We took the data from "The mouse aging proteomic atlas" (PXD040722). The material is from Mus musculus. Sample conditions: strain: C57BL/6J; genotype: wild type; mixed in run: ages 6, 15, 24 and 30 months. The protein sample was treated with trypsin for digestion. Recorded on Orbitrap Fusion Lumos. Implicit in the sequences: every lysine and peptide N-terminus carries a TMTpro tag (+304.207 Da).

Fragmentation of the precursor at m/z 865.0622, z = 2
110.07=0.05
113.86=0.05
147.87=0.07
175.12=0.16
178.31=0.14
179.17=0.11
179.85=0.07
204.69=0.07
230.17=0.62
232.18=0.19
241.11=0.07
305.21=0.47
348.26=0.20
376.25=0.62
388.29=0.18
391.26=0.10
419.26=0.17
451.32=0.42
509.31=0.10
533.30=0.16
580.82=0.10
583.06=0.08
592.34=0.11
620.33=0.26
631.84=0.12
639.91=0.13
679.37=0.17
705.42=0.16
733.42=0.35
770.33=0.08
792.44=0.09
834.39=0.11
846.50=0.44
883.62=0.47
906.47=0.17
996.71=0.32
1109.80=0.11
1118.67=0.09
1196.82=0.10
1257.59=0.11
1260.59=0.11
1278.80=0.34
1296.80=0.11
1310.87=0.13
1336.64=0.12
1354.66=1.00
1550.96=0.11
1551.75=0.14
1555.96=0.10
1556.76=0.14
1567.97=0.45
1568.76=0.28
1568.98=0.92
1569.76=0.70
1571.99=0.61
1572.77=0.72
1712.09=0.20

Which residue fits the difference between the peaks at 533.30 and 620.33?
Gap: 87.03 | Match: serine (S) | Residue mass: 87.03

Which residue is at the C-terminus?
K (lysine).

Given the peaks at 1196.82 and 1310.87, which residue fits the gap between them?
The separation is 114.05, consistent with asparagine (N) at residue mass 114.04.

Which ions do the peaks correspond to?
* 451.32 = y1
* 883.62 = y2
* 996.71 = y3
* 1109.80 = y4
* 1196.82 = y5
* 1310.87 = y6
* 419.26 = b1
* 533.30 = b2
* 620.33 = b3
* 733.42 = b4
* 846.50 = b5
* 1278.80 = b6
* 639.91 = b6^2+
* 391.26 = a1
* 592.34 = a3
* 705.42 = a4
* 305.21 = cleaved tag

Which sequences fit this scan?
NNSIIKK
P(correct): 99%

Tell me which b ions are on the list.
b1, b2, b3, b4, b5 and b6.

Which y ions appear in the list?
y1, y2, y3, y4, y5 and y6.